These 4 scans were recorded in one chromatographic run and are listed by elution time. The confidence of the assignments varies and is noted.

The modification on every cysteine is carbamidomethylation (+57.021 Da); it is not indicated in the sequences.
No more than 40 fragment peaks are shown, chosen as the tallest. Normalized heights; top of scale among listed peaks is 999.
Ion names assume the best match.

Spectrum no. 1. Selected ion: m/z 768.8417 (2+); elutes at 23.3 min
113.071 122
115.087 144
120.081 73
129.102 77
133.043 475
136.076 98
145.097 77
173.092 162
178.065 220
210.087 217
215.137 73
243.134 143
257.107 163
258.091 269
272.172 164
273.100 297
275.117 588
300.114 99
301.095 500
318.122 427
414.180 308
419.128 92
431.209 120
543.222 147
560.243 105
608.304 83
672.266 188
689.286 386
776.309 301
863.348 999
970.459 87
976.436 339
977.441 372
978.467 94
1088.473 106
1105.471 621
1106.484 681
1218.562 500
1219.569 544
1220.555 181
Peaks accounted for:
977.441 y8
1106.484 y9
1219.569 y10
560.243 b5
689.286 b6
129.102 y1-H2O
1088.473 y9-H2O
Possible identities:
1. MADLEEQLSDEEK, probability 70%
Measured neutral mass: 1535.669 Da

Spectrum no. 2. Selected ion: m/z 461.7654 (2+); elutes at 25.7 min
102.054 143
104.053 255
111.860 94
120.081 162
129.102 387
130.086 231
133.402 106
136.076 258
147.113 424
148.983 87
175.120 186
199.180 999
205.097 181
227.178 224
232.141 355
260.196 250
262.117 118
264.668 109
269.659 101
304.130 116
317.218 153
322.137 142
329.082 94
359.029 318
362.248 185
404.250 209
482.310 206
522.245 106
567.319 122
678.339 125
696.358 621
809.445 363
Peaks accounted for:
147.113 y1
260.196 y2
317.218 y3
404.250 y4
567.319 y5
696.358 y6
809.445 y7
227.178 b2
129.102 y1-H2O
130.086 y1-NH3
678.339 y6-H2O
199.180 a2
102.054 imm(E)
136.076 imm(Y)
Possible identities:
1. LLEYSGLK, probability 99%
Elemental formula: C43H71N9O13 | Monoisotopic mass: 921.5171 Da | Share of listed intensity explained: 61% | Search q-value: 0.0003 | Measured neutral mass: 921.516 Da | Order not shown by the fragments: none

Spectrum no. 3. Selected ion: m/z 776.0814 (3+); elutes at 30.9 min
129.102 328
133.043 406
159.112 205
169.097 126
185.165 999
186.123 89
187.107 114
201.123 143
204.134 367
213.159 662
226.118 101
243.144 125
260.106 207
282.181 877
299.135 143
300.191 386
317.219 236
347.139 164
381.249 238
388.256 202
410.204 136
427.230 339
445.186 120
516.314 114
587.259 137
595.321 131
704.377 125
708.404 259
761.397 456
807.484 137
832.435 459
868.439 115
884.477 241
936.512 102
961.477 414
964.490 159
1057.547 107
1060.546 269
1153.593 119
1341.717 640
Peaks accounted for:
204.134 y2
317.219 y3
159.112 y3^2
388.256 y4
516.314 y5
704.377 y7
761.397 y8
832.435 y9
961.477 y10
1060.546 y11
1341.717 y14
884.477 y18^2
964.490 y19^2
1057.547 y21^2
213.159 b2
300.191 b3
1153.593 b11
129.102 y1-H2O
186.123 y2-H2O
187.107 y2-NH3
282.181 b3-H2O
381.249 b4-H2O
185.165 a2
169.097 internal PA
201.123 internal LS
243.144 internal NK
260.106 internal VC
299.135 internal PSN
347.139 internal SVC
427.230 internal PSNK
595.321 internal PSNKPA
133.043 imm(C(cam))
Possible identities:
1. VLSVCPSNKPAIVEAGGMQALGK, probability 99%
Elemental formula: C100H172N28O31S2 | Monoisotopic mass: 2325.2185 Da | Share of listed intensity explained: 90% | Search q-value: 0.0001 | Measured neutral mass: 2325.222 Da | Order not shown by the fragments: V1-L2, P6-K9, P10-A11, G17-M18, G22-K23

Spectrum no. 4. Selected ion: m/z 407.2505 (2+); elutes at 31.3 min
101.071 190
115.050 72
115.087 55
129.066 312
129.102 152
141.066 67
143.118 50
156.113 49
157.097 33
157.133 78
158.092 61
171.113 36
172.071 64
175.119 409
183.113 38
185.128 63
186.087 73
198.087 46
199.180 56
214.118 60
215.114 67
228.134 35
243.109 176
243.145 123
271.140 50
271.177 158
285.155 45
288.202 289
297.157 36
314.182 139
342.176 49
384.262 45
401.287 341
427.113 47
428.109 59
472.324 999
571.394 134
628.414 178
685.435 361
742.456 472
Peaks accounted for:
175.119 y1
288.202 y2
401.287 y3
472.324 y4
685.435 y7
129.066 b2
271.140 b4
342.176 b5
158.092 y1-NH3
271.177 y2-NH3
384.262 y3-NH3
101.071 a2
243.145 a4
314.182 a5
157.133 internal AL-CO
185.128 internal AL
214.118 internal AAA
285.155 internal AAAA
Possible identities:
1. GAAAAALLR, probability 85%
Elemental formula: C35H64N12O10 | Monoisotopic mass: 812.4868 Da | Share of listed intensity explained: 65% | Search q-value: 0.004 | Measured neutral mass: 812.486 Da | Order not shown by the fragments: G1-A2

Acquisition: Digest: trypsin. Instrument: Orbitrap Exploris 240; fragmentation: HCD.